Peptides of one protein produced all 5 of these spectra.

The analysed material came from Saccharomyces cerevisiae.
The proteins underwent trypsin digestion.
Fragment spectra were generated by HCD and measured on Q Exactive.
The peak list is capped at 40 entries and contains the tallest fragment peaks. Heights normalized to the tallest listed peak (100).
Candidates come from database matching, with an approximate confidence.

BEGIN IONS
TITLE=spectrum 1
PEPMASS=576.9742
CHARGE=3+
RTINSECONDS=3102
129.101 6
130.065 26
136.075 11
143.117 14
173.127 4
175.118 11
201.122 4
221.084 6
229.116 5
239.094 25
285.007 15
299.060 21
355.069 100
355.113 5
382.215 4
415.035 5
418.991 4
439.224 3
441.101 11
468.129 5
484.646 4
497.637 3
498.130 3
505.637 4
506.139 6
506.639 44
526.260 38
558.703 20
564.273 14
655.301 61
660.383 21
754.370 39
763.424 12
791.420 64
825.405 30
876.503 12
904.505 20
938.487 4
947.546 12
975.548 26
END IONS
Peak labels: 175.12 y1; 439.22 y3; 526.26 y4; 655.30 y5; 754.37 y6; 825.41 y7; 938.49 y8; 660.38 b6; 791.42 b7; 904.51 b8; 975.55 b9; 763.42 a7; 876.50 a8; 947.55 a9; 201.12 int. VE-CO; 229.12 int. VE; 136.08 Y immonium
What it could be:
* LRGYIGMLAVESTYR (99%)

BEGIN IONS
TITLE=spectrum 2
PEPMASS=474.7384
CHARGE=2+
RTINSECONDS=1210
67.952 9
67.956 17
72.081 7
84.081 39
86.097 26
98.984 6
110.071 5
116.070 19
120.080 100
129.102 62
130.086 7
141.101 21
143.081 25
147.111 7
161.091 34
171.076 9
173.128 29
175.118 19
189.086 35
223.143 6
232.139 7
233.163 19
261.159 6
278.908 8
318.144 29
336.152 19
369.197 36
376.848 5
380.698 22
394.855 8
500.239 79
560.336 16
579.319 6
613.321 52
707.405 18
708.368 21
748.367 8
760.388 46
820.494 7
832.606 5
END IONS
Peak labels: 175.12 y1; 232.14 y2; 369.20 y3; 500.24 y4; 613.32 y5; 760.39 y6; 380.70 y6^2; 189.09 b2; 336.15 b3; 171.08 b2-H2O; 318.14 b3-H2O; 161.09 a2; 233.16 int. FL-CO; 261.16 int. FL; 86.10 L/I immonium; 110.07 H immonium; 120.08 F immonium
What it could be:
* STFLMHGR (99%)

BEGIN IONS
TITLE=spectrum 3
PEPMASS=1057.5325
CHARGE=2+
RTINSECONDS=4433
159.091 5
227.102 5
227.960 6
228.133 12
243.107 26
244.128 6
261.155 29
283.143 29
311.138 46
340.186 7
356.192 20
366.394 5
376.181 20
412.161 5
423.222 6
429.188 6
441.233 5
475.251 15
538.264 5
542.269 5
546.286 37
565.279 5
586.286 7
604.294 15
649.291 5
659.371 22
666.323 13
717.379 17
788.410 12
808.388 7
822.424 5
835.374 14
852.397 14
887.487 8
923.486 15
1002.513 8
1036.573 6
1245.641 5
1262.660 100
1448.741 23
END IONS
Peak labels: 261.16 y2; 376.18 y3; 475.25 y4; 546.29 y5; 659.37 y6; 822.42 y7; 923.49 y8; 1036.57 y9; 1262.66 y11; 1448.74 y12; 311.14 b2; 538.26 b4; 666.32 b5; 852.40 b6; 244.13 y2-NH3; 1245.64 y11-NH3; 649.29 b5-NH3; 835.37 b6-NH3; 283.14 a2; 227.10 int. PE; 228.13 int. LN; 243.11 int. NQ; 340.19 int. PEL; 356.19 int. LNQ; 429.19 int. NQW; 441.23 int. PELT; 542.27 int. LNQW; 604.29 int. PELTY; 717.38 int. PELTYI; 159.09 W immonium
What it could be:
* YFLNQWPELTYIAVDNK (99%)

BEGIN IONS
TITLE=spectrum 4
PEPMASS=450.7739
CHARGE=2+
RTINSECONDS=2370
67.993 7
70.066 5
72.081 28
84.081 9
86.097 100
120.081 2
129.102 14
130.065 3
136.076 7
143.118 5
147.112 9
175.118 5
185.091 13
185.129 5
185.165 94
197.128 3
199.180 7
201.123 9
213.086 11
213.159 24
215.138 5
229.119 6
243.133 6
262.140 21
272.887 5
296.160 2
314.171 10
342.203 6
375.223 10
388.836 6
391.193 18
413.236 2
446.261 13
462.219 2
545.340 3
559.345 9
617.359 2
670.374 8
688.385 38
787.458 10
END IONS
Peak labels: 147.11 y1; 262.14 y2; 375.22 y3; 446.26 y4; 559.35 y5; 688.39 y6; 787.46 y7; 213.16 b2; 342.20 b3; 129.10 y1-H2O; 670.37 y6-H2O; 185.17 a2; 185.13 int. IA; 201.12 int. VE-CO; 215.14 int. EI-CO; 229.12 int. VE; 243.13 int. EI; 296.16 int. EIA-H2O; 314.17 int. EIA; 413.24 int. VEIA; 72.08 V immonium; 84.08 K-NH3 immonium; 86.10 L/I immonium
What it could be:
* LVEIAIDK (99%)

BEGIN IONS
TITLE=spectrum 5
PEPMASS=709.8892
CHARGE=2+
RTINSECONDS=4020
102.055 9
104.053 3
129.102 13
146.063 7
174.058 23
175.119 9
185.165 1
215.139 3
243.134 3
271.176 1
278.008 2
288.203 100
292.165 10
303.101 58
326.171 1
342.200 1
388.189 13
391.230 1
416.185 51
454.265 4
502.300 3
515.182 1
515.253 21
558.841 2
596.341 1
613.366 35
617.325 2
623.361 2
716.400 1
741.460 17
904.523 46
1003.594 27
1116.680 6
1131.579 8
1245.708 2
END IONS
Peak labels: 175.12 y1; 288.20 y2; 613.37 y5; 741.46 y6; 904.52 y7; 1003.59 y8; 502.30 y8^2; 1116.68 y9; 558.84 y9^2; 1245.71 y10; 623.36 y10^2; 174.06 b1; 303.10 b2; 416.19 b3; 515.25 b4; 1131.58 b9; 271.18 y2-NH3; 596.34 y5-NH3; 146.06 a1; 388.19 a3; 215.14 int. EI-CO; 243.13 int. EI; 292.17 int. YK; 326.17 int. PLD; 342.20 int. EIV; 391.23 int. VYK; 454.27 int. KPLD; 102.06 E immonium; 104.05 M immonium
What it could be:
* [Acetyl]-MEIVYKPLDIR (99%)

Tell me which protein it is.
N-alpha-acetyltransferase 30 (MAK3, Q03503).

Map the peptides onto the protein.
MEIVYKPLDIR (1-11), YFLNQWPELTYIAVDNK (38-54), LRGYIGMLAVESTYR (77-91), LVEIAIDK (99-106), STFLMHGR (166-173).

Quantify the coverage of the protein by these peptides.
34% of the protein: 59 of 176 residues.